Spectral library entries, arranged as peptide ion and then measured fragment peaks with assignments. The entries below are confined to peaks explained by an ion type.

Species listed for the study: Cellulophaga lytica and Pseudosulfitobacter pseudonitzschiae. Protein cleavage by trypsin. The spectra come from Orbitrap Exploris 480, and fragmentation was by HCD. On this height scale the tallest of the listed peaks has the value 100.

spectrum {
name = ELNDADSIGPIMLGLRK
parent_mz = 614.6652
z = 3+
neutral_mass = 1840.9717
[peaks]
984.6030 -> 100 [y9]
492.8052 -> 74 [y9(2+)]
215.1391 -> 67 [a2]
927.5826 -> 40 [y8]
717.4461 -> 37 [y6]
650.3779 -> 35 [y12(2+)]
800.4323 -> 32 [y15(2+)]
592.8611 -> 32 [y11(2+)]
454.1930 -> 29 [b4-18]
225.1235 -> 29 [b2-18]
473.3194 -> 28 [y4]
685.8951 -> 26 [y13(2+)]
464.2946 -> 25 [y8(2+)]
586.4054 -> 25 [y5]
743.4111 -> 23 [y14(2+)]
183.1492 -> 23 [internal PI-28]
230.0776 -> 21 [internal ND]
211.1443 -> 21 [internal PI]
339.1668 -> 20 [b3-18]
549.3468 -> 17 [y10(2+)]
129.1023 -> 14 [y1-18]
243.1319 -> 13 [b2]
102.0551 -> 13 [a1]
301.1139 -> 10 [internal NDA]
1097.6885 -> 9 [y10]
1184.7084 -> 9 [y11]
856.9625 -> 8 [y16(2+)]
416.1430 -> 7 [internal NDAD]
389.1302 -> 7 [internal DADS]
641.3788 -> 7 [y12-18(2+)]
1299.7496 -> 6 [y12]
155.0822 -> 6 [internal GP]
268.1665 -> 6 [internal IGP]
274.1052 -> 5 [internal ADS]
187.0719 -> 5 [internal DA]
734.4024 -> 4 [y14-18(2+)]
202.0824 -> 4 [internal ND-28]
147.1126 -> 4 [y1]
}
Confidence: confident

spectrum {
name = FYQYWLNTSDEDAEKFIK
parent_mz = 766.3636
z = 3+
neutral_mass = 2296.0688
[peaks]
283.1448 -> 100 [a2]
120.0809 -> 77 [imm F]
136.0759 -> 71 [imm Y]
101.0712 -> 39 [imm Q]
129.1022 -> 38 [y1-18]
159.0914 -> 37 [imm W]
439.1960 -> 37 [b3]
1396.6611 -> 35 [y12]
755.3766 -> 34 [y13(2+)]
985.4682 -> 32 [y16-17(2+)]
848.4163 -> 32 [y14(2+)]
698.8373 -> 31 [y12(2+)]
147.1126 -> 30 [y1]
929.9510 -> 30 [y15(2+)]
1181.5646 -> 29 [y10]
311.1383 -> 29 [b2]
1282.6216 -> 27 [y11]
204.1348 -> 24 [y3(2+)]
1509.7704 -> 21 [y13]
1094.5186 -> 19 [y9]
984.9556 -> 18 [y16-18(2+)]
407.2607 -> 15 [y3]
591.2769 -> 14 [y10(2+)]
478.2039 -> 14 [internal QYW]
641.8033 -> 13 [y11(2+)]
102.0547 -> 12 [imm E]
1379.6149 -> 12 [y12-17]
850.4561 -> 11 [y7]
735.4294 -> 11 [y6]
833.4365 -> 10 [y7-17]
746.8530 -> 10 [y13-17(2+)]
979.4977 -> 10 [y8]
535.3599 -> 9 [y4]
993.9632 -> 9 [y16(2+)]
690.3141 -> 9 [y12-17(2+)]
689.8155 -> 9 [y12-18(2+)]
}
Confidence: confident